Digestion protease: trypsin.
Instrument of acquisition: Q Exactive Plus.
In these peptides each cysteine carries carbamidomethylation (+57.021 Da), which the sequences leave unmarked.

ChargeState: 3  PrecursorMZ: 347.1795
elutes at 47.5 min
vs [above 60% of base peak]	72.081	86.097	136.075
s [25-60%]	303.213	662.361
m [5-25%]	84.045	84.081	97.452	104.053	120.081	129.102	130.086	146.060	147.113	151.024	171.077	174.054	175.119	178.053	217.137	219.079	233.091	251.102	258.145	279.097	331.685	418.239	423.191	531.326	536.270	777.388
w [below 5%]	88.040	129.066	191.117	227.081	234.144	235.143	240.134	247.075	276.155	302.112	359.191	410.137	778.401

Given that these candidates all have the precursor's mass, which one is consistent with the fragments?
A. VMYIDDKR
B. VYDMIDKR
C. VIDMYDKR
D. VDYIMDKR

B. The b and y ions that match come to 3 for A, 7 for B, 3 for C and 5 for D.

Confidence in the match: 99%
Ions assigned:
72.081	immonium V
84.081	immonium K-NH3
86.097	immonium L/I
88.040	immonium D
104.053	immonium M
136.075	immonium Y
175.119	y1
219.079	internal DM-CO
235.143	a2
247.075	internal DM
251.102	internal YD-CO
279.097	internal YD
303.213	y2
331.685	y5++
410.137	internal YDM
418.239	y3
531.326	y4
662.361	y5
777.388	y6